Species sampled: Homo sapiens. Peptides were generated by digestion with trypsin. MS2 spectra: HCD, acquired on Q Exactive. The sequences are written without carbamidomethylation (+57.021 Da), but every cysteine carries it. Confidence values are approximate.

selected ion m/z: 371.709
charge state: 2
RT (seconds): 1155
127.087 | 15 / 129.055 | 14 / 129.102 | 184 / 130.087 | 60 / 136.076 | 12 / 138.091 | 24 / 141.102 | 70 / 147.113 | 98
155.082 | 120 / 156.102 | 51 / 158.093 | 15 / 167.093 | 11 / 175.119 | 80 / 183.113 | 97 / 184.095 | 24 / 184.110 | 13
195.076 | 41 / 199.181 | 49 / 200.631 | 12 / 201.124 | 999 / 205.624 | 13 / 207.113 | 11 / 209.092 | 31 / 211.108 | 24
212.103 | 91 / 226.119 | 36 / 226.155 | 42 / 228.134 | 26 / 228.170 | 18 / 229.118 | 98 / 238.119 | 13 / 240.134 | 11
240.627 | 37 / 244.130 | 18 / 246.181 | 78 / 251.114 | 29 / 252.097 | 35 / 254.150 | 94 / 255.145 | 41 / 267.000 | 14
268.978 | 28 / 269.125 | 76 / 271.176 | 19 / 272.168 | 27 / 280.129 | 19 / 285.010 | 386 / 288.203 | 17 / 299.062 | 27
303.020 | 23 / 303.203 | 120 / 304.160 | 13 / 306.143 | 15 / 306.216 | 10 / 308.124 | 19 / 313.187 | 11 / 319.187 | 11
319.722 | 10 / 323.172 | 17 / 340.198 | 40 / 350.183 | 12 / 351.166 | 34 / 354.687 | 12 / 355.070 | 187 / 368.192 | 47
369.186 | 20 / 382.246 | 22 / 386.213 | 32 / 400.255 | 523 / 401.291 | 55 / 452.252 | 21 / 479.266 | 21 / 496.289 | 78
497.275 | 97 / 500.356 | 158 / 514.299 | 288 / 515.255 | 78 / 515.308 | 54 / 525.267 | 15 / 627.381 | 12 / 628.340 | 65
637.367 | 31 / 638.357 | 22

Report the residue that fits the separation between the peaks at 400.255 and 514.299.
The two peaks differ by 114.044; this matches asparagine (N), residue mass 114.043.

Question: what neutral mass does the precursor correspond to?
Neutral mass: 741.403 Da; formula: (m/z − 1.00728) × 2.

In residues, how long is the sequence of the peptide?
7 residues in total.

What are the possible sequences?
DLNPGVK
How sure: confident, 99%

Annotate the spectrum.
int(PG-28) at 127.09, y1-18 at 129.10, y1-17 at 130.09, y1 at 147.11, int(PG) at 155.08, int(NP-28) at 184.11, y4(2+) at 200.63, a2 at 201.12, b2-18 at 211.11, int(NP) at 212.10, int(LN) at 228.13, y2-18 at 228.17, b2 at 229.12, y2 at 246.18, int(PGV) at 254.15, int(NPG) at 269.13, y3 at 303.20, int(NPGV) at 368.19, y4-18 at 382.25, y4 at 400.26, y5-17 at 497.28, y5 at 514.30, y6 at 627.38

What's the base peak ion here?
What appears at m/z 201.124 is a2, namely the first 2 residues (DL), charge 1+, minus CO.

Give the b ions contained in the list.
b2.

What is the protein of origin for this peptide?
LIM and cysteine-rich domains protein 1 (LMCD1, Q9NZU5), residues 7 to 13.

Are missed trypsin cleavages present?
Missed sites: 0.